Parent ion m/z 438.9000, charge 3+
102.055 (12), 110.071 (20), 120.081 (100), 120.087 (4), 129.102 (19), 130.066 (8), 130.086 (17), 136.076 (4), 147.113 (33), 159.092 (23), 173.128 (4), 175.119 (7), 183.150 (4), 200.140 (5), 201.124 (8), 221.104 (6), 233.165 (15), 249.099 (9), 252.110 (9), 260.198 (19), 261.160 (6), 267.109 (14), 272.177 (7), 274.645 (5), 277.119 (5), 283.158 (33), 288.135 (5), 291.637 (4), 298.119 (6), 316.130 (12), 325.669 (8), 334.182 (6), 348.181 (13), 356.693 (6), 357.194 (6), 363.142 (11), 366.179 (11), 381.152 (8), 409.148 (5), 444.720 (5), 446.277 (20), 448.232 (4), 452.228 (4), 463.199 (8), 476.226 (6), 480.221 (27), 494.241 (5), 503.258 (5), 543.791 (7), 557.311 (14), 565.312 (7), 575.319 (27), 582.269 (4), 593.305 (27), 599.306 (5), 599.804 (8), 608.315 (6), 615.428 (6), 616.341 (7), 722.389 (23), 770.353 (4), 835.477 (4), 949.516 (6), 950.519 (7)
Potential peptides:
1) VEHNLFEWLK 99%
Modifications: none
Calculated monoisotopic mass: 1313.6768 Da
Precursor error: +1.0 ppm
Matched intensity: 75%
Residues the ladder does not order: none
Ion assignments: 147.113 [y1], 260.198 [y2], 446.277 [y3], 575.319 [y4], 722.389 [y5], 835.477 [y6], 949.516 [y7], 543.791 [y8++], 608.315 [y9++], 366.179 [b3], 480.221 [b4], 593.305 [b5], 129.102 [y1-H2O], 130.086 [y1-NH3], 557.311 [y4-H2O], 599.306 [y9-H2O++], 599.804 [y9-NH3++], 463.199 [b4-NH3], 201.124 [a2], 452.228 [a4], 565.312 [a5], 233.165 [internal LF-CO], 249.099 [internal EH-H2O], 252.110 [internal HN], 261.160 [internal LF], 267.109 [internal EH], 277.119 [internal FE], 288.135 [internal EW-CO], 298.119 [internal EW-H2O], 316.130 [internal EW], 363.142 [internal EHN-H2O], 381.152 [internal EHN], 102.055 [imm E], 110.071 [imm H], 120.081 [imm F], 159.092 [imm W]

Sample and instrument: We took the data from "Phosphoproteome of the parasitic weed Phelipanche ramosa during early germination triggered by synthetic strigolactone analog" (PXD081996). The study examines protein phosphorylation changes in conditioned seeds of the root parasitic weed branched broomrape during early germination induced by the synthetic strigolactone analog rac-GR24. Conditioned seeds were treated with GR24 or water for 30 min and 6 h, and peptides before and after phosphopeptide enrichment were profiled. Only one run is deposited here. Recorded for this sample: organism: Phelipanche ramosa; material: seeds. Proteins were proteolysed with trypsin. Acquisition: HCD on Orbitrap Exploris 240.